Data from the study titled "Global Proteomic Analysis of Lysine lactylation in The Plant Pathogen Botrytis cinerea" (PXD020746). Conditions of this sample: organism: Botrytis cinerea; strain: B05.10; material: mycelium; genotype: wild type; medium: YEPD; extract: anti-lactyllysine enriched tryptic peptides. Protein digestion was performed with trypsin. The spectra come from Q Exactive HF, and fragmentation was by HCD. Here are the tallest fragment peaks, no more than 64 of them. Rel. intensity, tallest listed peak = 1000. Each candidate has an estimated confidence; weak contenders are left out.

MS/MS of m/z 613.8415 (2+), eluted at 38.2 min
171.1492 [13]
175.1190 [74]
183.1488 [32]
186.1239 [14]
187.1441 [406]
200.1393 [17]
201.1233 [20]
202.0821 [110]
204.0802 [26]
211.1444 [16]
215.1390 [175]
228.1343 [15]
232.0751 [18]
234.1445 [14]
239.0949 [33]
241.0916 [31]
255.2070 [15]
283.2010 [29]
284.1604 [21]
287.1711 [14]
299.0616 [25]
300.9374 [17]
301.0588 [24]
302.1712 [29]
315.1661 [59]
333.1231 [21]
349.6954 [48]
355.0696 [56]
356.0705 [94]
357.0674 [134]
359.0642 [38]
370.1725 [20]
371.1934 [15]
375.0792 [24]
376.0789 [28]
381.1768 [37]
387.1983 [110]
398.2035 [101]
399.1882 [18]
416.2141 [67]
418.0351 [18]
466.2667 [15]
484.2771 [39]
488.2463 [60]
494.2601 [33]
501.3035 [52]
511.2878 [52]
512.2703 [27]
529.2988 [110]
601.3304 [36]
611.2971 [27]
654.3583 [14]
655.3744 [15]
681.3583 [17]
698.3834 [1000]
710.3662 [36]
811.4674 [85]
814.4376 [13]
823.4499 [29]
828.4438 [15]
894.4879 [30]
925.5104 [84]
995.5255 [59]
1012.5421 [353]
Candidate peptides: {"TLSNLPITPDR": "99%"}
Chemical formula: C53H91N15O18; Calculated mass: 1225.6667 Da; Cleavages seen: 8 of 10; Precursor neutral mass: 1225.668 Da; Order taken from the database: T1-L2, P9-D10
Fragment assignments: y1 at 175.12; y3 at 387.20; y4 at 488.25; y5 at 601.33; y6 at 698.38; y6^2 at 349.70; y7 at 811.47; y8 at 925.51; y9 at 1012.54; b2 at 215.14; b3 at 302.17; b4 at 416.21; b5 at 529.30; y3-NH3 at 370.17; y6-NH3 at 681.36; b3-H2O at 284.16; b4-H2O at 398.20; b4-NH3 at 399.19; b5-H2O at 511.29; b5-NH3 at 512.27; b8-NH3 at 823.45; a2 at 187.14; a5 at 501.30; int LP-CO at 183.15; int NL-CO at 200.14; int LS at 201.12; int SN at 202.08; int LP at 211.14; int NL at 228.13; int LSN at 315.17